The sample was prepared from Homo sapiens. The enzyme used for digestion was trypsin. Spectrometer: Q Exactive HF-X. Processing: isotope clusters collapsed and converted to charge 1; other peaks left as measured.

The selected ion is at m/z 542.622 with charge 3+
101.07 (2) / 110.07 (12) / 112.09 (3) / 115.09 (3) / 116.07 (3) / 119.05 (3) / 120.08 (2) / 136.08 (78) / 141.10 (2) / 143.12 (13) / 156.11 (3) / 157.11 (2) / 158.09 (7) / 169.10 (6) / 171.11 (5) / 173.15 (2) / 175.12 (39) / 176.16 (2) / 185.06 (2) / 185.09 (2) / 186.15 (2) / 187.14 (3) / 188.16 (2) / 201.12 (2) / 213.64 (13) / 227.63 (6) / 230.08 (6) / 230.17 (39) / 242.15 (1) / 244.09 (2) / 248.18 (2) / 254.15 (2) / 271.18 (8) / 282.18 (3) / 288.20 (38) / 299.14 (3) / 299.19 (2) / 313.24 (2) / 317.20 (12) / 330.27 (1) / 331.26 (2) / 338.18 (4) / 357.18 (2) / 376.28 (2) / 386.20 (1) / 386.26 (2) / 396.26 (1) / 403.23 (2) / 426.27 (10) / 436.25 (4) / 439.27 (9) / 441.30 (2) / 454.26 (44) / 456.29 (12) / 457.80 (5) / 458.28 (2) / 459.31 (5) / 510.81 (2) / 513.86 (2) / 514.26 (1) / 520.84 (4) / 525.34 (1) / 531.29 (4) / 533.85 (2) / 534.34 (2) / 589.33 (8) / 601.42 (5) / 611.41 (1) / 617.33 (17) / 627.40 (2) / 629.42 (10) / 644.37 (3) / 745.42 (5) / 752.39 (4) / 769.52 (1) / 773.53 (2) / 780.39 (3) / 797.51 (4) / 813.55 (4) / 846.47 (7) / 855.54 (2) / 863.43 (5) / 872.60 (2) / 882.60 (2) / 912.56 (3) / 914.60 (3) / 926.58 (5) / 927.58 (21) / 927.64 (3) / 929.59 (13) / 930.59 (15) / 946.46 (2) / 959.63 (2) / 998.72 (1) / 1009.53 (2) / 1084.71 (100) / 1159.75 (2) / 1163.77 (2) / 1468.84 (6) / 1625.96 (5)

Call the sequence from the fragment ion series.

The neutral mass calculated from the precursor m/z 542.622 and charge 3+ is 1624.844 Da.

The y ladder begins at 19.018 (water plus a proton) and is read from the C-terminus:
y1 175.12: +156.10 = R
y2 288.20: +113.08 = L/I
y3 403.23: +115.03 = D
y4 531.29: +128.06 = Q
y5 644.37: +113.08 = L/I
y6 745.42: +101.05 = T
y7 846.47: +101.05 = T
y8 1009.53: +163.06 = Y
Last y ion to MH+: 616.32 = unidentified residues

b ions in order from the N-terminus, measured from a proton (1.007):
b1 317.20: +316.19 = S with the terminal +229.16
b2 454.26: +137.06 = H
b3 617.33: +163.07 = Y
b4 780.39: +163.06 = Y

Answer: the peptide is [+229.1629]-SHYYTTIQDLR, with calculated mass 1624.841 Da. The mass differences alone cannot distinguish L from I.

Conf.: 0.99
Fragment ions:
- immonium Y, 136.08
- b_2, 454.26
- y_1, 175.12
- intact tag, 230.17
- y_2, 288.20
- b_3, 617.33
- b_1, 317.20
- immonium H, 110.07
- a_2, 426.27
- a_3, 589.33
- y_2-NH3, 271.18
- y_7, 846.47
- y_1-NH3, 158.09
- b_2(2+), 227.63
- y_6, 745.42
- b_5-H2O, 863.43
- a_4, 752.39
- b_2-H2O, 436.25
- y_4, 531.29
- y_5, 644.37
- b_4, 780.39
- immonium R-NH3, 112.09
- internal-IQD, 357.18
- internal-QD, 244.09
- y_8, 1009.53
- y_3, 403.23
- immonium Q, 101.07
- y_1-H2O, 157.11
- internal-IQ, 242.15
- y_4-NH3, 514.26
- y_3-NH3, 386.20